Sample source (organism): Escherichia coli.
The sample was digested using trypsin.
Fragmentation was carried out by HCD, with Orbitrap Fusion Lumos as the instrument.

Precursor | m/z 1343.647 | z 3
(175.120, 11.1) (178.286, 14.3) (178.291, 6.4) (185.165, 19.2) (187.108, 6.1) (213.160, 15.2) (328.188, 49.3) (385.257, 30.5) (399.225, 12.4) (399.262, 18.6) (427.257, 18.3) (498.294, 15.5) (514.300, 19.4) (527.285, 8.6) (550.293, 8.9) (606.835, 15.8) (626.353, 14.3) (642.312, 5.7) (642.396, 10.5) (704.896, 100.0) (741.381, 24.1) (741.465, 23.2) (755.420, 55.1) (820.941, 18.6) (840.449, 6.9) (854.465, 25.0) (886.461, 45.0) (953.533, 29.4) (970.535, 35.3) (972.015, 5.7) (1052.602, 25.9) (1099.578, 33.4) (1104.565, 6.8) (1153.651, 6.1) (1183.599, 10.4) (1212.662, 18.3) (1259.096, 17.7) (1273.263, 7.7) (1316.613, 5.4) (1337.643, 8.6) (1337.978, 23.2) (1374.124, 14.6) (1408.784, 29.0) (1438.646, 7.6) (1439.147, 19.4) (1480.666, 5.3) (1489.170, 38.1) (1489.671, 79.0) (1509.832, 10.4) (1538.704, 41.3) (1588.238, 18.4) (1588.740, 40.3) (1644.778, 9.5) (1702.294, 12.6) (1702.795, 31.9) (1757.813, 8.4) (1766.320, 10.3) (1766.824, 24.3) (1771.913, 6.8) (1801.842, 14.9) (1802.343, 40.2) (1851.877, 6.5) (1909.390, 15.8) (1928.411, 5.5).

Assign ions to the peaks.
175.12 = y1 +R; 385.26 = y3 +PL; 514.30 = y4 +E; 642.40 = y5 +K; 741.47 = y6 +V; 970.54 = y9 +GGD; 1099.58 = y10 +E; 550.29 = y10^2; 1212.66 = y11 +I; 606.84 = y11^2; 1408.78 = y13 +PV; 704.90 = y13^2; 1509.83 = y14 +T; 755.42 = y14^2; 820.94 = y15^2 +M; 1771.91 = y16 +M; 886.46 = y16^2; 1104.57 = y20^2; 1183.60 = y22^2 +GT; 1259.10 = y23^2 +C(+47.98); 1316.61 = y24^2 +D; 1374.12 = y25^2 +D; 1438.65 = y26^2 +E; 1489.17 = y27^2 +T; 1538.70 = y28^2 +V; 1588.24 = y29^2 +V; 1644.78 = y30^2 +L; 1702.29 = y31^2 +D; 1766.32 = y32^2 +Q; 1801.84 = y33^2 +A; 213.16 = b2 +LV; 328.19 = b3 +D; 427.26 = b4 +V; 498.29 = b5 +A; 626.35 = b6 +Q; 741.38 = b7 +D; 854.47 = b8 +L; 953.53 = b9 +V; 1052.60 = b10 +V; 1153.65 = b11 +T; 1480.67 = y27-17^2; 1757.81 = y32-17^2; 185.17 = a2; 399.26 = a4; 1337.64 = precursor-18^3; 1337.98 = precursor-17^3; 399.23 = internal-VIEG; 1439.15 = y26^2 M+1; 1489.67 = y27^2 M+1; 1588.74 = y29^2 M+1; 1702.80 = y31^2 M+1; 1766.82 = y32^2 M+1; 1802.34 = y33^2 M+1

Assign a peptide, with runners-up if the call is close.
LVDVAQDLVVTEDDC(+47.98)GTHEGIMMTPVIEGGDVKEPLR
Probability: 90%

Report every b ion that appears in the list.
b2, b3, b4, b5, b6, b7, b8, b9, b10 and b11.

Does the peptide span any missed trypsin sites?
1, located after K33.

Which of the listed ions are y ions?
y1, y3, y4, y5, y6, y9, y10, y11, y13, y14, y15, y16, y20, y22, y23, y24, y25, y26, y27, y28, y29, y30, y31, y32 and y33.

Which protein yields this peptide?
DNA-directed RNA polymerase subunit beta' (rpoC, P0A8T8), residues 800 to 836.